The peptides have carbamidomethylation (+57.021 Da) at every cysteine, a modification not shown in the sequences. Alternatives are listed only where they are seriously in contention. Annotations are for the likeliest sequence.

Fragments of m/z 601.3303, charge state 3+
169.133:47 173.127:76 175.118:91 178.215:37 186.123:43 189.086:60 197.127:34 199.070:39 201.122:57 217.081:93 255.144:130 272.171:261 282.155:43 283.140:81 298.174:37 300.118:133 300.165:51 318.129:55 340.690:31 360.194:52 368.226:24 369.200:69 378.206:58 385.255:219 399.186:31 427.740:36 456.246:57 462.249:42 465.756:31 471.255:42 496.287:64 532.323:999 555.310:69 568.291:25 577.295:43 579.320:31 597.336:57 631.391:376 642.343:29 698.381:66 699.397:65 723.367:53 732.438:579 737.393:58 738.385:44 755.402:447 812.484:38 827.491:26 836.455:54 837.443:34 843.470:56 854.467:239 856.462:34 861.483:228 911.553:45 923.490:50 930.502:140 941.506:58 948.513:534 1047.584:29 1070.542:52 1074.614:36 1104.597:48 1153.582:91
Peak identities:
y1 +R 175.118
y2 +P 272.171
y3 +L 385.255
y4 +F 532.323
y5 +V 631.391
y6 +T 732.438
y7 +E 861.483
y8 +S 948.513
y9 +V 1047.584
y10 +G 1104.597
b3 +NGK 300.165
b5 +PV 496.287
b6 +T 597.336
b7 +T 698.381
b8 +G 755.402
b8^2 378.206
b9 +V 854.467
b9^2 427.740
b10 +S 941.506
b10^2 471.255
b11 +E 1070.542
y2-17 255.144
y3-17 368.226
y7-18 843.470
y8-18 930.502
y8-18^2 465.756
b3-18 282.155
b3-17 283.140
b6-18 579.320
b7-18^2 340.690
b8-18 737.393
b8-17 738.385
b8-18^2 369.200
b9-18 836.455
b9-17 837.443
b10-18 923.490
b10-18^2 462.249
b12-18 1153.582
b12-18^2 577.295
PV-28 internal 169.133
VT-28 internal 173.127
GK internal 186.123
SE-28 internal 189.086
PV internal 197.127
SE-18 internal 199.070
VT internal 201.122
SE internal 217.081
PVT internal 298.174
SET-18 internal 300.118
SET internal 318.129
PVTTG internal 456.246
PVTTGV internal 555.310
Best candidate: NGKPVTTGVSETVFLPR
Certainty: 99%
Mods: none
Chemical formula: C80H132N22O25
Precursor error: -2.4 ppm
Backbone bonds with an ion: 13 of 16
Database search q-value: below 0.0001
Species: Homo sapiens
Observed mass: 1800.969 Da

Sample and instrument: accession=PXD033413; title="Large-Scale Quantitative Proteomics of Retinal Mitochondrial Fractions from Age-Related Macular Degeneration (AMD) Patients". Derived from Homo sapiens. Recorded for this sample: material: retinal pigment epithelium, organelle-enriched fraction; clinical group: early AMD (Minnesota Grading System stage 2). Digested with trypsin. Mass spectrometer used: Orbitrap Fusion Lumos.